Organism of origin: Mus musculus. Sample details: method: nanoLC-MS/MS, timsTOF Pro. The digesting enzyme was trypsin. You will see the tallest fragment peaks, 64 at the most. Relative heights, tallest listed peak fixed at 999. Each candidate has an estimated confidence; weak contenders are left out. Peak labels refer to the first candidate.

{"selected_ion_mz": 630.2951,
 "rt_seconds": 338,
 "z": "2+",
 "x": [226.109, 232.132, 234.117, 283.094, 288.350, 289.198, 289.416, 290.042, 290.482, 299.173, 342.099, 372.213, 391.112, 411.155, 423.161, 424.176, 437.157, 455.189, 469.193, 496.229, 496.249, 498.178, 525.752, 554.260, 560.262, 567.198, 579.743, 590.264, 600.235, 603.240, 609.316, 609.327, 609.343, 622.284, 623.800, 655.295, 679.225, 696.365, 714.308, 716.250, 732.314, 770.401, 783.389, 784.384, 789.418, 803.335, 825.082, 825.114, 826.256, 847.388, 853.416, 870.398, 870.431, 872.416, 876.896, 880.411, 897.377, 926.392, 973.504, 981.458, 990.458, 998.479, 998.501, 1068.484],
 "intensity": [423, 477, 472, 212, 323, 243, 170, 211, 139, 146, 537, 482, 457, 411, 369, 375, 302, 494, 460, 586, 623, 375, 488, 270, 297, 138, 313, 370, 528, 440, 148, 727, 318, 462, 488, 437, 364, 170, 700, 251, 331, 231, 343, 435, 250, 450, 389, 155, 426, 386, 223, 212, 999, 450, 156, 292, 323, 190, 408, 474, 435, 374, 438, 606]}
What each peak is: 870.431 (y8), 496.249 (y4), 1068.484 (y10-17), 981.458 (y9-17), 998.501 (y9), 783.389 (y7), 609.343 (y5), 853.416 (y8-17), 696.365 (y6)
Best match: SSSQSSSLSSFR
Probability correct: 99%
PTMs: none
Formula: C50H82N16O22
Matched intensity: 17%
Bonds covered: 6 of 11
Source protein: Coiled-coil domain-containing protein 39 (Ccdc39, Q9D5Y1)
Residues: 876-887
Species: Mus musculus